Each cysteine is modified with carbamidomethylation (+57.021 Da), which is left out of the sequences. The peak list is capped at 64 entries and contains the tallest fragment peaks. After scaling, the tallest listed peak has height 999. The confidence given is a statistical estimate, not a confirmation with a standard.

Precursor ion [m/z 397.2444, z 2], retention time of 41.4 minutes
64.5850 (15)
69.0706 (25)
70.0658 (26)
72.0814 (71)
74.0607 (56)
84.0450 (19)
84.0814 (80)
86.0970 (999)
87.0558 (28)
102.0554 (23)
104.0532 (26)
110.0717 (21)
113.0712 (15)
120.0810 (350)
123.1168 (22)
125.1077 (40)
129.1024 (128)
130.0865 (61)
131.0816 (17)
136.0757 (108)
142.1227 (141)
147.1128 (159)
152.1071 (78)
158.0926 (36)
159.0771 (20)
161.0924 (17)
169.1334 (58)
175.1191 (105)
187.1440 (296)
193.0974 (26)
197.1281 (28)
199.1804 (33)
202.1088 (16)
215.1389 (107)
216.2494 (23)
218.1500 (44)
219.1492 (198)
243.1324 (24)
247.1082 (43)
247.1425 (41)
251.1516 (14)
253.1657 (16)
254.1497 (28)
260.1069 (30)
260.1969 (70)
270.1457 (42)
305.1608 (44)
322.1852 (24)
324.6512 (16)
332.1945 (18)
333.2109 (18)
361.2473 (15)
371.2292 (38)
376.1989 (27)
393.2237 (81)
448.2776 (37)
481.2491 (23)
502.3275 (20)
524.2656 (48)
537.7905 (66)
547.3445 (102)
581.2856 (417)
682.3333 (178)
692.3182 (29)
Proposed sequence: FVVSTIK
Assignment confidence: 99%
Modifications: none
Formula: C38H64N8O10
Calculated mass: 792.4745 Da
Intensity explained: 56%
Protein match: AB hydrolase-1 domain-containing protein (Esi_0005_0195, D8LNT7)
Location: 363-369
Organism: Ectocarpus siliculosus
Measured neutral mass: 792.474 Da
Assignments: 72.08: imm V; 74.06: imm T; 84.08: imm K-17; 86.10: imm L/I; 120.08: imm F; 129.10: y1-18; 130.09: y1-17; 147.11: y1; 187.14: int TI-28; 197.13: int TI-18; 215.14: int TI; 219.15: a2; 247.14: b2; 260.20: y2; 361.25: y3; 448.28: y4; 547.34: y5

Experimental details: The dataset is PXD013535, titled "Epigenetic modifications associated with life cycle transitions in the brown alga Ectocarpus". The sample was sourced from Ectocarpus siliculosus. Recorded for this sample: strain: Ec32; material: histones from isolated nuclei; extract: acid-extracted histones, SDS-PAGE gel band, protease digest. Digestion of the proteins employed trypsin. MS2 spectra: HCD, acquired on Q Exactive HF-X.